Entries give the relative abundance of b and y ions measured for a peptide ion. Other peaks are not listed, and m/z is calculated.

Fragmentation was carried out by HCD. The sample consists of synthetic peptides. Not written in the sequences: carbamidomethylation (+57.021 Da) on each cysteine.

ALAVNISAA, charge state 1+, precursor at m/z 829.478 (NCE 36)
- [161.092, 22] = y(2)
- [185.128, 784] = b(2)
- [248.124, 41] = y(3)
- [256.166, 999] = b(3)
- [355.234, 137] = b(4)
- [361.208, 9] = y(4)
- [469.277, 96] = b(5)
- [582.361, 59] = b(6)
- [669.393, 6] = b(7)

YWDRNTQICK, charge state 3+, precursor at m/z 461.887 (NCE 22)
- [147.113, 20] = y(1)
- [210.617, 3] = y(3)(2+)
- [307.143, 45] = y(2)
- [311.143, 7] = b(4)(2+)
- [325.171, 18] = y(5)(2+)
- [350.150, 115] = b(2)
- [368.164, 10] = b(5)(2+)
- [418.688, 26] = b(6)(2+)
- [420.228, 90] = y(3)
- [460.243, 62] = y(7)(2+)
- [482.717, 31] = b(7)(2+)
- [517.756, 999] = y(8)(2+)
- [539.259, 10] = b(8)(2+)
- [548.286, 45] = y(4)
- [610.796, 760] = y(9)(2+)
- [619.275, 8] = b(9)(2+)
- [621.278, 3] = b(4)
- [649.334, 11] = y(5)
- [735.321, 18] = b(5)
- [763.377, 5] = y(6)
- [836.369, 11] = b(6)
- [964.427, 7] = b(7)
- [1077.511, 3] = b(8)

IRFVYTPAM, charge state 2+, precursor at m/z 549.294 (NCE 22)
- [150.058, 257] = y(1)
- [221.095, 27] = y(2)
- [270.192, 15] = b(2)
- [318.148, 761] = y(3)
- [390.724, 46] = b(6)(2+)
- [419.196, 118] = y(4)
- [439.250, 117] = b(7)(2+)
- [474.769, 140] = b(8)(2+)
- [516.329, 60] = b(4)
- [582.259, 10] = y(5)
- [679.393, 146] = b(5)
- [780.440, 999] = b(6)
- [828.396, 10] = y(7)
- [948.530, 493] = b(8)

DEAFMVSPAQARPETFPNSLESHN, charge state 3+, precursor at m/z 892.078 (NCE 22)
- [133.061, 23] = y(1)
- [245.077, 110] = b(2)
- [316.114, 302] = b(3)
- [463.182, 186] = b(4)
- [594.223, 163] = b(5)
- [693.291, 137] = b(6)
- [780.323, 57] = b(7)
- [799.882, 34] = y(14)(2+)
- [947.956, 448] = y(17)(2+)
- [991.472, 999] = y(18)(2+)
- [1041.006, 597] = y(19)(2+)
- [1106.526, 470] = y(20)(2+)
- [1180.060, 173] = y(21)(2+)